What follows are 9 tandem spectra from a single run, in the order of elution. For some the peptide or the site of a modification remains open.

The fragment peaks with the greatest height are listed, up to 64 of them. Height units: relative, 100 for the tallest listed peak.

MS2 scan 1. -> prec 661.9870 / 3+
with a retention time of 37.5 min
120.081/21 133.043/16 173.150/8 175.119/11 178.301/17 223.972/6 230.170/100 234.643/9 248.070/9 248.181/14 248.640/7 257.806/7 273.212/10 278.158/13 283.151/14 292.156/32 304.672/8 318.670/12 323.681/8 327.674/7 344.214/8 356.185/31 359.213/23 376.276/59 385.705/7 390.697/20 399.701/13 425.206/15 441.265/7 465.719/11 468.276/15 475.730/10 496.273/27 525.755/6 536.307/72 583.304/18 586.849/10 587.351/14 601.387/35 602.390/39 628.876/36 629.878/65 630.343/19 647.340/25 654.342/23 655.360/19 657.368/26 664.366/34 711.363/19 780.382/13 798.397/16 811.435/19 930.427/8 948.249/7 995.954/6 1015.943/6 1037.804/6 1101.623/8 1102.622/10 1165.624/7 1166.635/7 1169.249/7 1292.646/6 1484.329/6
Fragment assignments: 120.081 is imm F | 133.043 is imm C(cam) | 230.170 is tag ion | 248.070 is internal SC[Carbamidomethyl] | 248.640 is b(2) 2+ | 283.151 is b(3)-H2O 2+ | 292.156 is b(3) 2+ | 318.670 is b(4)-H2O 2+ | 327.674 is b(4) 2+ | 356.185 is b(5) 2+ | 359.213 is b(1) | 376.276 is y(1) | 390.697 is b(6)-H2O 2+ | 399.701 is b(6) 2+ | 468.276 is a(2) | 496.273 is b(2) | 536.307 is y(2) | 583.304 is b(3) | 647.340 is y(3)-NH3 | 654.342 is b(4) | 664.366 is y(3) | 711.363 is b(5) | 780.382 is b(6)-H2O | 798.397 is b(6) | 811.435 is y(4)
Ranking:
1. [TMT6plex]-EHSAGSC[Carbamidomethyl]TNFQC[Carbamidomethyl]K[TMT6plex] | very strong, 99%
Calculated mass: 1982.9344 Da | Mass error: +2.4 ppm | Source protein: SPARC-like protein 1 (Sparcl1, P70663) | Taxon: Mus musculus

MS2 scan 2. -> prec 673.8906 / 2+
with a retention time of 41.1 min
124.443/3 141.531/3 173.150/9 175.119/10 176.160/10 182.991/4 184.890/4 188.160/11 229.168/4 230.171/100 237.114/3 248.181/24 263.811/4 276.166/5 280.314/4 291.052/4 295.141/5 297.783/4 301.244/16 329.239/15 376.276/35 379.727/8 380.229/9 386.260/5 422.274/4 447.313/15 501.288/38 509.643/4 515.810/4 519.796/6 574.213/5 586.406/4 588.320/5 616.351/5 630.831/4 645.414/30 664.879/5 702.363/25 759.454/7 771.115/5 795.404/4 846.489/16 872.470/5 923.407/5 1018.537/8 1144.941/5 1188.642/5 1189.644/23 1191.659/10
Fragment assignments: 230.171 is tag ion | 301.244 is a(1) | 329.239 is b(1) | 376.276 is y(1) | 380.229 is y(5) 2+ | 386.260 is b(2) | 447.313 is y(2) | 501.288 is b(3) | 588.320 is b(4) | 645.414 is y(4) | 664.879 is precursor-H2O 2+ | 702.363 is b(5) | 759.454 is y(5) | 846.489 is y(6) | 1018.537 is y(8)
Ranking:
1. [TMT6plex]-VGDSNPTAK[TMT6plex] | very strong, 99%
Calculated mass: 1345.7607 Da | Mass error: +4.4 ppm | Source protein: Claudin-19 (Cldn19, Q9ET38) | Taxon: Mus musculus

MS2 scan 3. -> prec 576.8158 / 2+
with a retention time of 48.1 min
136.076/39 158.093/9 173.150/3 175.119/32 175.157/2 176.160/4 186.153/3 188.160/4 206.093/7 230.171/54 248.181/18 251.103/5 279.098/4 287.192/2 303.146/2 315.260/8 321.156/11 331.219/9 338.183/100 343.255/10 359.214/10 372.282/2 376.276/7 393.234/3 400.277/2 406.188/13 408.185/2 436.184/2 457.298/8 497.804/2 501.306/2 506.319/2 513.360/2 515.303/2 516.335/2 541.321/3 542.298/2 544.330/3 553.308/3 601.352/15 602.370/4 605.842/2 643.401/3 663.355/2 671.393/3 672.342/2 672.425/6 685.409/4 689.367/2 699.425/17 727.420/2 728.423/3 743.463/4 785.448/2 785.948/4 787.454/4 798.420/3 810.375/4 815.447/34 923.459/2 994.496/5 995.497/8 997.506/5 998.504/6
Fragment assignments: 136.076 is imm Y | 158.093 is y(1)-NH3 | 175.119 is y(1) | 230.171 is tag ion | 251.103 is internal DY-CO | 279.098 is internal DY | 315.260 is a(1) | 321.156 is y(2)-NH3 | 338.183 is y(2) | 343.255 is b(1) | 436.184 is y(3)-NH3 | 457.298 is b(2) | 516.335 is a(3) | 544.330 is b(3) | 601.352 is b(4) | 787.454 is a(6) | 798.420 is b(6)-NH3 | 810.375 is y(7) | 815.447 is b(6)
Ranking:
1. [TMT6plex]-LNSGVDYR | very strong, 99%
Calculated mass: 1151.6138 Da | Mass error: +2.8 ppm | Source protein: U6 snRNA-associated Sm-like protein LSm6 (Lsm6, P62313) | Taxon: Mus musculus

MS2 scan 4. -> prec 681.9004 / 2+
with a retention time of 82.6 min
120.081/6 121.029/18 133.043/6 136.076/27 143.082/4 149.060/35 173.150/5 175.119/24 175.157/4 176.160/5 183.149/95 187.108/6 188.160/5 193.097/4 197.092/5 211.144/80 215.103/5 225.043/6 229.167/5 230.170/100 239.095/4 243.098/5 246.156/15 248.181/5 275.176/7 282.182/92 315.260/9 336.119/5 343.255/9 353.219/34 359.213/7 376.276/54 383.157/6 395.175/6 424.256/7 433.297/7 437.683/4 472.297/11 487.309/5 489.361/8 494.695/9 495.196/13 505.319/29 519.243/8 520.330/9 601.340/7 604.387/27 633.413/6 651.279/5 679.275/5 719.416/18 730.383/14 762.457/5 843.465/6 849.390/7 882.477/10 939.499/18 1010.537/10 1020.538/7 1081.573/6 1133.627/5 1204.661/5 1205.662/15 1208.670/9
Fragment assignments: 230.170 is tag ion | 315.260 is a(1) | 343.255 is b(1) | 376.276 is y(1) | 433.297 is y(2) | 472.297 is b(2) | 520.330 is y(3) | 601.340 is b(3) | 633.413 is y(4) | 730.383 is b(4) | 762.457 is y(5) | 843.465 is b(5) | 1020.538 is y(7)
Ranking:
1. [TMT6plex]-IEEELSGK[TMT6plex] | weak, 60%

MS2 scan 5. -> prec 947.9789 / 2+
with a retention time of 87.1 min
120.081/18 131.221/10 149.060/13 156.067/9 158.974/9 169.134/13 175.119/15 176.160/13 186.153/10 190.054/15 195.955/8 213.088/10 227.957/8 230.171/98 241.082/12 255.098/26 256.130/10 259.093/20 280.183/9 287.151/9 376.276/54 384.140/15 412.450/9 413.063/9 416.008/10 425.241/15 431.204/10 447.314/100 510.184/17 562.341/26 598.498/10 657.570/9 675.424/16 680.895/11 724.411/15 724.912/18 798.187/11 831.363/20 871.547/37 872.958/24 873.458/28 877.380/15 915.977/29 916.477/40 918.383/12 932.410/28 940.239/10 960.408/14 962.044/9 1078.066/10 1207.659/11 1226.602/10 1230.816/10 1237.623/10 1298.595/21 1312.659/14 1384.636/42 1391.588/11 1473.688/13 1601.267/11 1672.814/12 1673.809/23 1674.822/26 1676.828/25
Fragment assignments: 120.081 is imm F | 190.054 is b(1) | 230.171 is tag ion | 255.098 is b(2)-CH4SO | 376.276 is y(1) | 384.140 is b(3)-CH4SO | 425.241 is internal PVLD | 447.314 is y(2) | 562.341 is y(3) | 675.424 is y(4) | 680.895 is y(10) 2+ | 724.411 is y(11) 2+ | 724.912 is y(11) 2+ 13C | 831.363 is b(7)-CH4SO | 871.547 is y(6) | 915.977 is precursor-CH4SO 2+ | 916.477 is precursor-CH4SO 2+ 13C | 960.408 is b(8)-CH4SO | 1384.636 is b(12)-CH4SO
Ranking:
1. [Acetyl]-M[Oxidation]EESGFREPVLDAK[TMT6plex] | very strong, 99%
Calculated mass: 1893.9345 Da | Mass error: +4.6 ppm | Source protein: COMM domain-containing protein 6 (Commd6, Q3V4B5) | Taxon: Mus musculus

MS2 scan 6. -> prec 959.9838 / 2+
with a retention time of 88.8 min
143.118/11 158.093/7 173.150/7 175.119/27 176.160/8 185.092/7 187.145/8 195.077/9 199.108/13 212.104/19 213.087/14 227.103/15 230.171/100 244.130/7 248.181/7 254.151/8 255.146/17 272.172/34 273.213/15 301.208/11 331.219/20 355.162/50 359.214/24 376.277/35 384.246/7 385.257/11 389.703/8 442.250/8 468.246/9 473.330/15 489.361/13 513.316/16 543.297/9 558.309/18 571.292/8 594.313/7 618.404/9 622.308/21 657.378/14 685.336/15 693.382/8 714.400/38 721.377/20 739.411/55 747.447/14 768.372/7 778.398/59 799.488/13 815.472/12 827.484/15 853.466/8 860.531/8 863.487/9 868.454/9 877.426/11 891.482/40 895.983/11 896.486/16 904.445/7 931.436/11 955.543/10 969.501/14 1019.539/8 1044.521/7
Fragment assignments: 230.171 is tag ion | 331.219 is a(1) | 359.214 is b(1) | 376.277 is y(1) | 442.250 is b(2)-CH4SO | 489.361 is y(2) | 571.292 is b(3)-CH4SO | 618.404 is y(3) | 685.336 is b(4)-CH4SO | 747.447 is y(4) | 860.531 is y(5)
Ranking:
1. [TMT6plex]-EM[Oxidation]ENM[Oxidation]YIEELK[TMT6plex] | strong, 90%
Calculated mass: 1917.9469 Da | Mass error: +3.2 ppm | Source protein: Calcium-dependent secretion activator 1 (Cadps, Q80TJ1) | Taxon: Mus musculus
Likely co-fragmented peptide: [TMT6plex]-AM[Oxidation]SSVGIQTISDC[Carbamidomethyl]SVQTEPEQLPR, charge 3, m/z 960.14; its peaks: 175.119 is y(1) | 272.172 is y(2) | 385.257 is y(3) | 513.316 is y(4) | 622.308 is b(4) | 721.377 is b(5) | 739.411 is y(6) | 778.398 is b(6) | 868.454 is y(7) | 891.482 is b(7) | 969.501 is y(8) | 1019.539 is b(8)

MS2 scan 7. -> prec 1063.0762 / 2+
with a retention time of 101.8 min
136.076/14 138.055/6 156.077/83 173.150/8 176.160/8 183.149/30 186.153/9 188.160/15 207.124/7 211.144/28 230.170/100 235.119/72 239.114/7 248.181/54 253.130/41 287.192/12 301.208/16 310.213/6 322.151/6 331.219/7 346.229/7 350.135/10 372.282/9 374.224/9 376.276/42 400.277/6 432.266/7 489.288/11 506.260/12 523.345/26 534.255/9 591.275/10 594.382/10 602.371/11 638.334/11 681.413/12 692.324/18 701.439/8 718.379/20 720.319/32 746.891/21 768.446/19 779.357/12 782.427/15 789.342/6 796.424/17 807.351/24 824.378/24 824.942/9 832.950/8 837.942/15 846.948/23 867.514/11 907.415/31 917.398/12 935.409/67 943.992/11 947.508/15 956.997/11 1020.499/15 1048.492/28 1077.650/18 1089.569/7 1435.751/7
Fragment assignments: 230.170 is tag ion | 287.192 is b(1) | 310.213 is internal PLV | 346.229 is a(2) | 374.224 is b(2) | 376.276 is y(1) | 506.260 is a(3) | 523.345 is y(2) | 534.255 is b(3) | 591.275 is b(4) | 594.382 is y(3) | 681.413 is y(4) | 692.324 is a(5) | 720.319 is b(5) | 768.446 is y(5) | 779.357 is a(6) | 789.342 is b(6)-H2O | 807.351 is b(6) | 867.514 is y(6) | 907.415 is a(7) | 917.398 is b(7)-H2O | 935.409 is b(7) | 1020.499 is a(8) | 1048.492 is b(8) | 1077.650 is y(8)
Ranking:
1. [TMT6plex]-GSC[Carbamidomethyl]GESQLPLVSSAFK[TMT6plex] | very strong, 99%
Calculated mass: 2124.1291 Da | Mass error: +4.1 ppm | Source protein: Ankyrin-2 (Ank2, Q8C8R3) | Taxon: Mus musculus

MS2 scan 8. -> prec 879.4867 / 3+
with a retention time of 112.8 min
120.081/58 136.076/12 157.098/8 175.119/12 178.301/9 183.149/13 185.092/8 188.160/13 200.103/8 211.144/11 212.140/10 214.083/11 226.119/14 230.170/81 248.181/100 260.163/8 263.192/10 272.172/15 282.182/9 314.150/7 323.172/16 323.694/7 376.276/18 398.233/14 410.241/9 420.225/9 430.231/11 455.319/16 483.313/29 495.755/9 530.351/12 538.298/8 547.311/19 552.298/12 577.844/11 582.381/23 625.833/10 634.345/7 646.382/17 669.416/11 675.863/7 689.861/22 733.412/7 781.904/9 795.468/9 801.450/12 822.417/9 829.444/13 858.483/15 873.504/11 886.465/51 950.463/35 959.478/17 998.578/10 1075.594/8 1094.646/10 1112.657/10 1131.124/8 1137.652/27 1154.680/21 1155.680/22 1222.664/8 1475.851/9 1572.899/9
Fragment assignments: 120.081 is imm F | 175.119 is y(1) | 230.170 is tag ion | 272.172 is y(2) | 282.182 is internal PLA | 323.172 is internal PPQ | 410.241 is internal PLAQ | 420.225 is internal PPPQ | 483.313 is b(3)-CH4SO | 547.311 is b(3) | 577.844 is y(10) 2+ | 582.381 is b(4)-CH4SO | 646.382 is b(4) | 669.416 is b(5)-CH4SO | 733.412 is b(5) | 795.468 is y(14) 2+ | 829.444 is b(6)-CH4SO | 873.504 is y(7) | 886.465 is b(7)-CH4SO | 950.463 is b(7) | 1137.652 is y(10)-NH3 | 1154.680 is y(10) | 1155.680 is y(10) 13C | 1222.664 is b(21)-H2O 2+ | 1475.851 is y(13)-NH3 | 1572.899 is y(14)-NH3
Ranking:
1. [TMT6plex]-M[Oxidation]GLVSC[Carbamidomethyl]GPPPQLPLAQIFGRPR | strong, 90%
Calculated mass: 2635.4294 Da | Mass error: +3.4 ppm | Source protein: Brevican core protein (Bcan, Q61361) | Taxon: Mus musculus

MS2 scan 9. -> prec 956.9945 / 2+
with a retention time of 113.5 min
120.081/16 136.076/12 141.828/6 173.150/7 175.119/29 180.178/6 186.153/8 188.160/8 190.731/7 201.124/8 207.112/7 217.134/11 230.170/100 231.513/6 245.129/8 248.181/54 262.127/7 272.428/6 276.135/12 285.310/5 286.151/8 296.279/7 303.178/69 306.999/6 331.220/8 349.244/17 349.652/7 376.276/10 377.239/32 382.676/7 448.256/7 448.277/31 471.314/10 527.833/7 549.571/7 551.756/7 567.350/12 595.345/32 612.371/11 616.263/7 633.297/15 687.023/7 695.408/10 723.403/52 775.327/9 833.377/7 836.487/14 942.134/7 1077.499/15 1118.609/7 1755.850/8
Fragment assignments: 120.081 is imm F | 175.119 is y(1) | 217.134 is internal PF-CO | 230.170 is tag ion | 245.129 is internal PF | 276.135 is internal FQ | 286.151 is y(3)-NH3 | 303.178 is y(3) | 349.244 is a(1) | 377.239 is b(1) | 448.277 is b(2) | 567.350 is a(3) | 595.345 is b(3) | 616.263 is y(7)-NH3 | 633.297 is y(7) | 695.408 is a(4) | 723.403 is b(4) | 833.377 is y(9) | 836.487 is b(5) | 1077.499 is y(11)
Ranking:
1. [TMT6plex]-FAFQLPFAEGASDGAR | very strong, 99%
Calculated mass: 1911.9682 Da | Mass error: +3.3 ppm | Source protein: Protein phosphatase 1 regulatory subunit 3F (Ppp1r3f, Q9JIG4) | Taxon: Mus musculus

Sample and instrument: This one is from Mus musculus. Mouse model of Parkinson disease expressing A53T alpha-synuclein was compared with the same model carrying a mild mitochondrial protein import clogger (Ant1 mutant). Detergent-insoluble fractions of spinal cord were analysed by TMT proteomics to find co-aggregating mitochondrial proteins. Digest: trypsin. MS instrument: Orbitrap Fusion Lumos.